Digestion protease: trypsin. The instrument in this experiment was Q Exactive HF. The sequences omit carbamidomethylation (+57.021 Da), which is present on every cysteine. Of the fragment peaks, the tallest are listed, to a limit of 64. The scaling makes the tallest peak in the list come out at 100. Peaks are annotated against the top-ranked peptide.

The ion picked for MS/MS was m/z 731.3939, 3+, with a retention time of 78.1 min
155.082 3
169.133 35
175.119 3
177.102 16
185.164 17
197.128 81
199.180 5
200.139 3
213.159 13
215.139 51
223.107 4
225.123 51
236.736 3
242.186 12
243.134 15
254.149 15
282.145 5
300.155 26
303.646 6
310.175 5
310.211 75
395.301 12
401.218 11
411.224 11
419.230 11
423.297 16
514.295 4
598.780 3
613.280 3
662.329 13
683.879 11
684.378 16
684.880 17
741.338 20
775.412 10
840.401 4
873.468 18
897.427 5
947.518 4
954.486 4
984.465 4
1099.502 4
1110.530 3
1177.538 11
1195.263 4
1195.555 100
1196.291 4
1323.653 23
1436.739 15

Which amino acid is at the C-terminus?
Lysine, symbol K.

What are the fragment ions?
internal PV-CO 169.133
internal VI-CO 185.164
internal PV 197.128
internal VI 213.159
a2+ 215.139
b2-H2O+ 225.123
internal IK 242.186
b2+ 243.134
b3-H2O+ 282.145
b3+ 300.155
y2+ 310.175
internal PVI 310.211
internal GFPV 401.218
y3+ 411.224
internal PVII 423.297
y5+ 613.280
y13++ 662.329
y7+ 741.338
y15++ 775.412
y8+ 840.401
y17++ 873.468
y9+ 897.427
y10+ 984.465
y12-H2O+ 1177.538
y12+ 1195.555
y13+ 1323.653
y14+ 1436.739

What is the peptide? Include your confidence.
ELGFPVIIKPNSGVGASDTYK
Match confidence: confident

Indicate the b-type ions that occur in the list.
b2 and b3.

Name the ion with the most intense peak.
m/z 1195.555 is y12+: the last 12 residues (PNSGVGASDTYK), charge 1+.

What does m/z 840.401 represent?
m/z 840.401 corresponds to y8+, i.e. the last 8 residues (VGASDTYK), charge 1+.

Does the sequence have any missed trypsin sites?
No missed sites.